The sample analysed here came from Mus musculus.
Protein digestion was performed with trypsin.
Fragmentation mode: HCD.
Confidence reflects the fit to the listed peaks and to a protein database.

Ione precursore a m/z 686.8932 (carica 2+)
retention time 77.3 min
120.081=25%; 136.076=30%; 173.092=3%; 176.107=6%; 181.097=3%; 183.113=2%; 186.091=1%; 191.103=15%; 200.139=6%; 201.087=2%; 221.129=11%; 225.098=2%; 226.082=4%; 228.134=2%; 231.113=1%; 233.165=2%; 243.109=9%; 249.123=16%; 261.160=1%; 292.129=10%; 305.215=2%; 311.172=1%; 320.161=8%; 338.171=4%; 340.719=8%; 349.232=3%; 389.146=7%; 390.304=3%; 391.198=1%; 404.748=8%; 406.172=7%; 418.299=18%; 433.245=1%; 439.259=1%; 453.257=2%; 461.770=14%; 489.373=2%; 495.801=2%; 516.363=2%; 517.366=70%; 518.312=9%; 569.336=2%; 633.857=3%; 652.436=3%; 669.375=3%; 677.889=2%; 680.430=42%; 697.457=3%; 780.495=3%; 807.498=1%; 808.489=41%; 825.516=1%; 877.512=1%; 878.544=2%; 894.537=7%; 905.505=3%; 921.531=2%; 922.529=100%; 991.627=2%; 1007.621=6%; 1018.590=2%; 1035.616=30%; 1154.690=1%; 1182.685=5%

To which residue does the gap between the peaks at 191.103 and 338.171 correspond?
With a residue mass of 147.068, phenylalanine (F) matches the gap of 147.068.

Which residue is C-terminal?
Alanine (A).

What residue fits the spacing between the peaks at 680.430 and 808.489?
The separation is 128.059, consistent with glutamine (Q) at residue mass 128.059.

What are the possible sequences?
[+304.2071]-LVYQNIFTA, 99%

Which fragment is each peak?
120.081 = imm(F), 136.076 = imm(Y), 173.092 = y2-H2O, 191.103 = y2, 200.139 = internal NI-CO, 221.129 = internal FT-CO, 228.134 = internal NI, 231.113 = internal FT-H2O, 233.165 = internal IF-CO, 243.109 = internal QN, 249.123 = internal FT, 261.160 = internal IF, 292.129 = internal YQ, 305.215 = cleaved tag, 320.161 = y3-H2O, 338.171 = y3, 390.304 = a1, 391.198 = internal VYQ, 406.172 = internal YQN, 418.299 = b1, 433.245 = y4-H2O, 489.373 = a2, 517.366 = b2, 652.436 = a3, 677.889 = p-H2O++, 680.430 = b3, 780.495 = a4, 808.489 = b4, 894.537 = a5, 905.505 = b5-NH3, 922.529 = b5, 1007.621 = a6, 1018.590 = b6-NH3, 1035.616 = b6, 1154.690 = a7, 1182.685 = b7

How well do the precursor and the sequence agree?
Using the theoretical m/z of 686.8934, one obtains an error of -0.3 ppm.